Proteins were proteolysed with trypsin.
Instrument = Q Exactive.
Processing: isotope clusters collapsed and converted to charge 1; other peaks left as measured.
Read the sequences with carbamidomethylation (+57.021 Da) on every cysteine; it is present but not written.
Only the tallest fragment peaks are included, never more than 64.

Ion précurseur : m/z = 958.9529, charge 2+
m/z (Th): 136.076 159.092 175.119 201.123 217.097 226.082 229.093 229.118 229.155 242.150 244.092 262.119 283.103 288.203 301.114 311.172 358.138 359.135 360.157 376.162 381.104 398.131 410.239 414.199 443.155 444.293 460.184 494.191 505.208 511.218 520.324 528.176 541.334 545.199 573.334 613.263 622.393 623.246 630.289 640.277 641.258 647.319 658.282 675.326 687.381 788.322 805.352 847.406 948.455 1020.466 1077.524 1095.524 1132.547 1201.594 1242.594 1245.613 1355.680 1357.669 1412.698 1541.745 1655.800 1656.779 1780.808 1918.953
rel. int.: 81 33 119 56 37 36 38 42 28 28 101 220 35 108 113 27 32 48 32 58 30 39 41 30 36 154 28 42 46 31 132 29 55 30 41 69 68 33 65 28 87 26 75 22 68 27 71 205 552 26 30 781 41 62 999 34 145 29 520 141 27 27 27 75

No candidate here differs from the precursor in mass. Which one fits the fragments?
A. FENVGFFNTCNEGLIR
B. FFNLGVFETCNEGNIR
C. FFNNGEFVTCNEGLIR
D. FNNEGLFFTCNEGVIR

D, peptide FNNEGLFFTCNEGVIR.

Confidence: 99%
Peak labels:
y1: 175.119
y2: 288.203
y4: 444.293
y5: 573.334
y6: 687.381
y7: 847.406
y8: 948.455
y9: 1095.524
y10: 1242.594
y11: 1355.680
y12: 1412.698
y13: 1541.745
y14: 1655.800
b2: 262.119
b3: 376.162
b4: 505.208
y9-H2O: 1077.524
b3-NH3: 359.135
b5-NH3: 545.199
b6-NH3: 658.282
b7-NH3: 805.352
internal NE-H2O: 226.082
internal NN: 229.093
internal NE: 244.092
internal NEG-H2O: 283.103
internal NEG: 301.114
internal NNE: 358.138
internal NEGL: 414.199